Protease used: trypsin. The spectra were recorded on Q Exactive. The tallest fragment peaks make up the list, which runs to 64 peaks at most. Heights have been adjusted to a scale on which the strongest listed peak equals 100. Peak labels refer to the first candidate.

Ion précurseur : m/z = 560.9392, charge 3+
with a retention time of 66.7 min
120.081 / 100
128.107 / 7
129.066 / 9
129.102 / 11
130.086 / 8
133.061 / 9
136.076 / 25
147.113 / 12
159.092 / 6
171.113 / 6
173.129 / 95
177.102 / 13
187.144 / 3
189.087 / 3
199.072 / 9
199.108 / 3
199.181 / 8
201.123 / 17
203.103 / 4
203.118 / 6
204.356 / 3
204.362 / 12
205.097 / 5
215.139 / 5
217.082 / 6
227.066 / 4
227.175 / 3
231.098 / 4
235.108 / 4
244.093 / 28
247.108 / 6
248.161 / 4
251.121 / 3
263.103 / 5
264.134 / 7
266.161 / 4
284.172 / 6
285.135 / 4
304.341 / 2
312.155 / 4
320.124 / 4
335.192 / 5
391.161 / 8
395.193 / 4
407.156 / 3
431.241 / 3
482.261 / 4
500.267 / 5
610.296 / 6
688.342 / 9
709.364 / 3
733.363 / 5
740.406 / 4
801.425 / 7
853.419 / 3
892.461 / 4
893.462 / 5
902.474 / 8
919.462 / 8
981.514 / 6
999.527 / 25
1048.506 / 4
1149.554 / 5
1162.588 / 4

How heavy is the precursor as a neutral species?
1679.796 Da = 3 × (m/z − 1.00728).

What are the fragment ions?
y1 at 147.113, y2 at 284.172, y3 at 431.241, y5 at 688.342, y6 at 801.425, y7 at 902.474, y8 at 999.527, y8++ at 500.267, y9 at 1162.588, b2 at 129.066, b4 at 391.161, y1-H2O at 129.102, y1-NH3 at 130.086, y2-H2O at 266.161, y8-H2O at 981.514, int. GFD at 320.124, int. DQY at 407.156, imm. F at 120.081, imm. Y at 136.076

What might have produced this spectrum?
AGFDQYPTLEQFHK, probability 0.98

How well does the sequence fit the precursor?
The m/z should be 560.9387 in theory, so the error is +0.8 ppm.

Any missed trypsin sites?
No site was missed.